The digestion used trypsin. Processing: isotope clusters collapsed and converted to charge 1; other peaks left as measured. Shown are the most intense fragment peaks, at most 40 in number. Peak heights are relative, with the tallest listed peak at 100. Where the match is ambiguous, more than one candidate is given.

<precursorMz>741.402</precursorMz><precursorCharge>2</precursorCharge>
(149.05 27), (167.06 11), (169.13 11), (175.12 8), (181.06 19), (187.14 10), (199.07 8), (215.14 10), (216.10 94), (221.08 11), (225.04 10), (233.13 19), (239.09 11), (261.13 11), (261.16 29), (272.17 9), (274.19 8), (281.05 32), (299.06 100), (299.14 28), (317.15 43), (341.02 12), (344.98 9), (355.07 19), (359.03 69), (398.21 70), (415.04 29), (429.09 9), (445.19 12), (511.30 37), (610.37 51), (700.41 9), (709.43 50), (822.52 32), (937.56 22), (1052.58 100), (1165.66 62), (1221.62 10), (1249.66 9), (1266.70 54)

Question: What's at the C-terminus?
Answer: Residue: lysine (K).

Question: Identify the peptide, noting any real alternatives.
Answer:
#1 SQTLDDIVVLHNK | near certain, 99%

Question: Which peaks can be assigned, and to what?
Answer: [(187.14, "int. TL-CO"), (199.07, "b2-NH3"), (215.14, "int. TL"), (216.10, "b2"), (261.16, "y2"), (299.14, "b3-H2O"), (317.15, "b3"), (398.21, "y3"), (445.19, "int. TLDD"), (511.30, "y4"), (610.37, "y5"), (709.43, "y6"), (822.52, "y7"), (937.56, "y8"), (1052.58, "y9"), (1165.66, "y10"), (1249.66, "y11-NH3"), (1266.70, "y11")]

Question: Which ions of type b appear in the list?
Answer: b2 and b3.

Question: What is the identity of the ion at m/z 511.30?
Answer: The identity of the m/z 511.30 peak is y4: the last 4 residues (LHNK), charge 1+.

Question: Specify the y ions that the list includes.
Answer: y2, y3, y4, y5, y6, y7, y8, y9, y10 and y11.

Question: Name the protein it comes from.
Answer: Tubby-like protein (LOC118270892, A0A9R0DQF5, Spodoptera frugiperda), residues 338 to 350; number of other genes with the same peptide: 1.